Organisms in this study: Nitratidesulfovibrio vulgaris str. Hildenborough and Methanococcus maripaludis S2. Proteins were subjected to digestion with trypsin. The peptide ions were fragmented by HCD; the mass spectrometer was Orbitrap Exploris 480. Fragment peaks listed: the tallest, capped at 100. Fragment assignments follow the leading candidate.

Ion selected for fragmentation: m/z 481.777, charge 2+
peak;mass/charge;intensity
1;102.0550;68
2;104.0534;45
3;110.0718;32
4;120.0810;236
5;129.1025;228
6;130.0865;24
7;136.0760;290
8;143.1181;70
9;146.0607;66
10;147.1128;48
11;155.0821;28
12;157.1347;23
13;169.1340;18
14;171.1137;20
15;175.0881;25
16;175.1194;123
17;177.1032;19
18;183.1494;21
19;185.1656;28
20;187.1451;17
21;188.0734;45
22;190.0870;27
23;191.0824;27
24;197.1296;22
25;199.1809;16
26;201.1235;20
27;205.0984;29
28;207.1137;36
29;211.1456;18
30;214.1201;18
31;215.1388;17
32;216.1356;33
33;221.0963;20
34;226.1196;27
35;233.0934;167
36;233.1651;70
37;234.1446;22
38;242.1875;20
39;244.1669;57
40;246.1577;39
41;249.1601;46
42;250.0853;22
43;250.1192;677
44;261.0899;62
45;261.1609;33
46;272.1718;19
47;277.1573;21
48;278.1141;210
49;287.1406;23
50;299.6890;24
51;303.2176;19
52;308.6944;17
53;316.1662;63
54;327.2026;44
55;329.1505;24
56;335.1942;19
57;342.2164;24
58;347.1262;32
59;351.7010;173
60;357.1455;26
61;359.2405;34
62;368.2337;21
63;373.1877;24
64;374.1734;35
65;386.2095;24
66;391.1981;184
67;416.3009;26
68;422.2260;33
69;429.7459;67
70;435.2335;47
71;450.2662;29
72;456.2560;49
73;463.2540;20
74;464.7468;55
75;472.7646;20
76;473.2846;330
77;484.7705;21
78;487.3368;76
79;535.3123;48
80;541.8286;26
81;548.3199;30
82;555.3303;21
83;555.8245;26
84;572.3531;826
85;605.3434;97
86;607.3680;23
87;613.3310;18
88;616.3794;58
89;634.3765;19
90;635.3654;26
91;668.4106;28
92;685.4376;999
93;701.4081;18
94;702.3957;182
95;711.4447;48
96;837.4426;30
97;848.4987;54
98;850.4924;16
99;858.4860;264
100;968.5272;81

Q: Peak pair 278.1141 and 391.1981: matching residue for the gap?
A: The residue mass of leucine or isoleucine (L/I) is 113.0841, which matches the gap of 113.0840.

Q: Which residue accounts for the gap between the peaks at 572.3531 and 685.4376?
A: Delta = 113.0845; match: leucine or isoleucine (L/I) (residue mass 113.0841).

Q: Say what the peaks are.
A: 685.4376: y6 | 572.3531: y5 | 250.1192: a2 | 473.2846: y4 | 136.0760: Imm-Y | 278.1141: b2 | 391.1981: b3 | 175.1194: y1 | 261.0899: b2-NH3 | 848.4987: y7 | 456.2560: y4-NH3 | 249.1601: int YL-CO | 327.2026: int LVN | 246.1577: y2 | 374.1734: b3-NH3 | 359.2405: y3 | 668.4106: y6-NH3 | 342.2164: y3-NH3 | 373.1877: b3-H2O | 277.1573: int YL | 555.3303: y5-NH3 | 214.1201: int VN

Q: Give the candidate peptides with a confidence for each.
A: NYLVNLAR [0.85]; NYIVNLAR [0.15]

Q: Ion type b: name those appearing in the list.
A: b2 and b3.